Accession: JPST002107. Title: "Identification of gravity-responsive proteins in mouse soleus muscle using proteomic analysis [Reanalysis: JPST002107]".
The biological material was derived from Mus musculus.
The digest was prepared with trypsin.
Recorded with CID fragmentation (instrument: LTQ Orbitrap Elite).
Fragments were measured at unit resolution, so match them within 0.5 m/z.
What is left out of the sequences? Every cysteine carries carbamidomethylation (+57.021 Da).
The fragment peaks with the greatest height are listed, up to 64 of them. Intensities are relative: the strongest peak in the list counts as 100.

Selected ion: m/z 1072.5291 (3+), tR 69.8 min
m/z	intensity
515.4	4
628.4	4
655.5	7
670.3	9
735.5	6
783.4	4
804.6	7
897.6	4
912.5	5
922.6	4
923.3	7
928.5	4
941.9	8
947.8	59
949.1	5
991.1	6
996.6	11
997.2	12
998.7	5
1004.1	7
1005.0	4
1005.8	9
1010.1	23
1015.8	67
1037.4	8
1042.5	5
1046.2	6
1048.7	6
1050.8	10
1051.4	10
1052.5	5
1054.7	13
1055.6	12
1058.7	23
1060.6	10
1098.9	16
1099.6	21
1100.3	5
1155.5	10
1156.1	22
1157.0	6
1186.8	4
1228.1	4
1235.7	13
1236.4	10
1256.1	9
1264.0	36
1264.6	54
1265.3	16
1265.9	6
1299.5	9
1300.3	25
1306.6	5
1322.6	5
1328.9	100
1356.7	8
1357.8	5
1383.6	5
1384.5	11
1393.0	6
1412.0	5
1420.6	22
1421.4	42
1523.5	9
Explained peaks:
y29 3+ 1015.8
y17 2+ or y27 3+ 947.8
y23 2+ 1264.0
y9 1058.7
y27 2+ 1420.6
y20 2+ 1098.9
y22 2+ 1235.7
y21 2+ 1155.5
b8-H2O 670.3
y24 2+ or y11 1299.5
y12 1356.7
y6 655.5
y13 2+ 735.5
y12 isotope 1357.8
y10 1186.8
y7 783.4
Proposed peptides:
  GIGFGQGAGCLSTDTGEHLGLQFQQSPKPAR selected as M+1 | 80%
Neutral mass: 3214.565 Da (M+1 peak)